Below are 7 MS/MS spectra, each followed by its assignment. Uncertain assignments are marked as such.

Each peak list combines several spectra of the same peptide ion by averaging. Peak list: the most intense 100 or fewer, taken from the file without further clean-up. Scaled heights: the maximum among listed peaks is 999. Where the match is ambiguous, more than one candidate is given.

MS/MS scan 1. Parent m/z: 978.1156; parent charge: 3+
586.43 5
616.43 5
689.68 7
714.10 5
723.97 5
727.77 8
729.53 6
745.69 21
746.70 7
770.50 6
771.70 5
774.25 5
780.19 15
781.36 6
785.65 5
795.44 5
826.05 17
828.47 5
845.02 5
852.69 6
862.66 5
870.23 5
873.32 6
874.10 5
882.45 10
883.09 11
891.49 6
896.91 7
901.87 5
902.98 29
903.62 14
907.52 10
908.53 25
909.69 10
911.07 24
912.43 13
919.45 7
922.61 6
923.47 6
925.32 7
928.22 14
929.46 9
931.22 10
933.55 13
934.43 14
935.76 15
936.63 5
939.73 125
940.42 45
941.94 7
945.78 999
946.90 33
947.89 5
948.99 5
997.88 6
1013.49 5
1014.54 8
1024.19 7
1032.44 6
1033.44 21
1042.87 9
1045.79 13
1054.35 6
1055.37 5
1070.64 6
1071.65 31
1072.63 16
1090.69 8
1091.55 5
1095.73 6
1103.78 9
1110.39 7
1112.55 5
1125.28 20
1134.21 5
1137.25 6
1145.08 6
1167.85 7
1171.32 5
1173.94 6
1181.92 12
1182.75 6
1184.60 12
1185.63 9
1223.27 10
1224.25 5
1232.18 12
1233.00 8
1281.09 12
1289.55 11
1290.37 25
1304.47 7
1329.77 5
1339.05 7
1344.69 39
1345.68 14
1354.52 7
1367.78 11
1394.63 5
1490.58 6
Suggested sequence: KKDTLS[Phospho]DEDFDTIC[Carbamidomethyl]LYYENLNKK
Conf.: 0.70
Also possible: KKDT[Phospho]LSDEDFDTIC[Carbamidomethyl]LYYENLNKK (0.20)
Positional isomers that this scan does not fully resolve.
Peak annotations (top candidate):
908.53 y7
1071.65 y8
911.07 y14(2+)
1033.44 y16(2+)
945.78 p-H3PO4(3+)
909.69 y7 M+1
1072.63 y8 M+1

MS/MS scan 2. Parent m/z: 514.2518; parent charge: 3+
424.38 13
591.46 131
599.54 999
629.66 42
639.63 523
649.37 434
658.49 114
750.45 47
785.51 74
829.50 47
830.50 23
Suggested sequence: KGYTLIEGHT[Phospho]DVK
Conf.: 0.35
Also possible: KGYT[Phospho]LIEGHTDVK (0.15); KGY[Phospho]TLIEGHTDVK (0.05)
Positional isomers that this scan does not fully resolve.
Peak annotations (top candidate):
629.66 y11-H3PO4(2+)
599.54 b11-H3PO4(2+)

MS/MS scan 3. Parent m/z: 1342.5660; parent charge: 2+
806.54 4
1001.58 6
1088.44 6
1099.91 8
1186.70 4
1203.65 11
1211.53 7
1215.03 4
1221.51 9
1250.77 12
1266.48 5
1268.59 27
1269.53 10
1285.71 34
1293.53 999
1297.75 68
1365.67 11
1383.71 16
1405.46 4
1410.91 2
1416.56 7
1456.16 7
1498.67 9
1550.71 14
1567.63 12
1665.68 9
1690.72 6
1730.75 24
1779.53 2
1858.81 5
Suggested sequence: LEQDELKYS[Phospho]DDENEEQSYNKK
Conf.: 0.80
Also possible: LEQDELKYSDDENEEQS[Phospho]YNKK (0.10)
Positional isomers that this scan does not fully resolve.
Peak annotations (top candidate):
1268.59 y10
1416.56 b11
1567.63 y13-H3PO4
1730.75 y14-H3PO4
1858.81 y15-H3PO4
1203.65 b10-H3PO4
1690.72 b14-H3PO4
1293.53 p-H3PO4(2+)
1269.53 y10 M+1

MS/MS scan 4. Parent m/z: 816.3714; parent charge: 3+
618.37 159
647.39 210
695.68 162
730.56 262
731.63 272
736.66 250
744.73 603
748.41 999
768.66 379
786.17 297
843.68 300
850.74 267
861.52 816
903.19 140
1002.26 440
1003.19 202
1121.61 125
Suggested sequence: AFQYHS[Phospho]KEQQC[Carbamidomethyl]VIMAENRK
Conf.: 0.80
Also possible: AFQY[Phospho]HSKEQQC[Carbamidomethyl]VIMAENRK (0.10)
Positional isomers that this scan does not fully resolve.
Peak annotations (top candidate):
748.41 y6
861.52 y7
647.39 b5
850.74 b13(2+)
730.56 y6-H2O
1002.26 y16-H3PO4(2+)
744.73 b11(2+) or b12-H3PO4(2+)

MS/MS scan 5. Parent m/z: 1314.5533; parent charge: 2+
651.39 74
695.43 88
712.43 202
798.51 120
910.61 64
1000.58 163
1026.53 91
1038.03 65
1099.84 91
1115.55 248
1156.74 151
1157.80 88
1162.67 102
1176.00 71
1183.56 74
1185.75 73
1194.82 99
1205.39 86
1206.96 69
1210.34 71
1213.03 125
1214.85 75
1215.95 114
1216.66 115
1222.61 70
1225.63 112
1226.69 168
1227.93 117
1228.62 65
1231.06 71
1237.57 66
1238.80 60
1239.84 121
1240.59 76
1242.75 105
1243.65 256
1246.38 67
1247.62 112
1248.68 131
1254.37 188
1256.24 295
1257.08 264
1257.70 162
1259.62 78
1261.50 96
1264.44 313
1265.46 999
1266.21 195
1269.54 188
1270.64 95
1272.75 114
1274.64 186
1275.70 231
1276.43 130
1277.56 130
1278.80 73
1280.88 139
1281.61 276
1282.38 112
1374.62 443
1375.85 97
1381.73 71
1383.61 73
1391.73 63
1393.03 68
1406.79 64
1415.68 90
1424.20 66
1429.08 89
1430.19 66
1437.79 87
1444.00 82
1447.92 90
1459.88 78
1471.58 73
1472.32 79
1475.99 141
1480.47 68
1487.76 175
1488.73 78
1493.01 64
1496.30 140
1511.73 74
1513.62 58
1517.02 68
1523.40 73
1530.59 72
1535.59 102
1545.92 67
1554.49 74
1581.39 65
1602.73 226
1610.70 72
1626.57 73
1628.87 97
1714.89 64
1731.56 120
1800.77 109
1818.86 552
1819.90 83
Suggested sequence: MGS[Phospho]INNISEDIMQDSDFLNNYK
Conf.: 0.98
PTMs: phosphorylation on S3
Calculated monoisotopic mass: 2627.0921 Da
Peak annotations:
651.39 y5
798.51 y6
1000.58 y8
1115.55 y9
1243.65 y10
1374.62 y11
1487.76 y12
1602.73 y13
1818.86 y15
1026.53 b9
1513.62 b13
1225.63 y10-H2O
712.43 b7-H3PO4
1237.57 b11-NH3
1415.68 b13-H3PO4
1530.59 b14-H3PO4
1610.70 b14-H2O
1265.46 p-H3PO4(2+)
1488.73 y12 M+1
1819.90 y15 M+1

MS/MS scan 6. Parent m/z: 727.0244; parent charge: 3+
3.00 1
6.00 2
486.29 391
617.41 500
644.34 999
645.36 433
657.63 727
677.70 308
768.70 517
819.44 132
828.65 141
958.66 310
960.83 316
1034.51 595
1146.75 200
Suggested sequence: [Acetyl]-MNENLENFSTIDLLNELK
Conf.: 0.60
Peak annotations:
768.70 y13(2+)
644.34 b5
1034.51 b8
960.83 b16(2+)
486.29 y4-NH3
645.36 b5 M+1

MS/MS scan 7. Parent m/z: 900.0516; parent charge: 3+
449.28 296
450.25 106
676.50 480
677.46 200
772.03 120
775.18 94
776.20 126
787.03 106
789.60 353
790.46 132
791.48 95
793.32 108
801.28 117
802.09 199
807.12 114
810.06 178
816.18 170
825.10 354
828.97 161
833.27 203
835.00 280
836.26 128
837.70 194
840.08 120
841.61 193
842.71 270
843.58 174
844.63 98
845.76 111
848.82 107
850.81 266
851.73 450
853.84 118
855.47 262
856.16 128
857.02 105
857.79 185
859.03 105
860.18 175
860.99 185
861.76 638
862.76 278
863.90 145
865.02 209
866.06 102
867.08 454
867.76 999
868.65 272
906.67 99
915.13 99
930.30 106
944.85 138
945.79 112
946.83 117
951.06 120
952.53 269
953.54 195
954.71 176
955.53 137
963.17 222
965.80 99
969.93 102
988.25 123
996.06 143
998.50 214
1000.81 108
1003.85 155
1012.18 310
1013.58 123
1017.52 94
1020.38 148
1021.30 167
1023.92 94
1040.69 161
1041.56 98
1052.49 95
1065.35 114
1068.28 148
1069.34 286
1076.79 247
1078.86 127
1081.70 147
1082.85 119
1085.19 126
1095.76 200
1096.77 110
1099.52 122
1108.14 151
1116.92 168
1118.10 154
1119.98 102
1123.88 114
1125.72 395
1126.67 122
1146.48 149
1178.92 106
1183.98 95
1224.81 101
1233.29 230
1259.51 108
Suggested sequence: KDGS[Phospho]YEQEEIEDNEYINISQSK
Conf.: 0.98
PTMs: phosphorylation on S4
Calculated monoisotopic mass: 2697.1331 Da
Peak annotations:
449.28 y4
676.50 y6
789.60 y7
952.53 y8
1081.70 y9
841.61 y14(2+)
1017.52 b8
1146.48 b9
1259.51 b10
1012.18 b16(2+)
1125.72 b18(2+)
1233.29 b20(2+)
825.10 b14-H3PO4(2+)
963.17 b16-H3PO4(2+)
1076.79 b18-H3PO4(2+)
867.76 p-H3PO4(3+)
677.46 y6 M+1
953.54 y8 M+1
1082.85 y9 M+1

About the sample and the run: Sampled organism(s): Plasmodium falciparum. Fragmentation technique: CID. Fragments were measured at unit resolution, so match them within 0.5 m/z.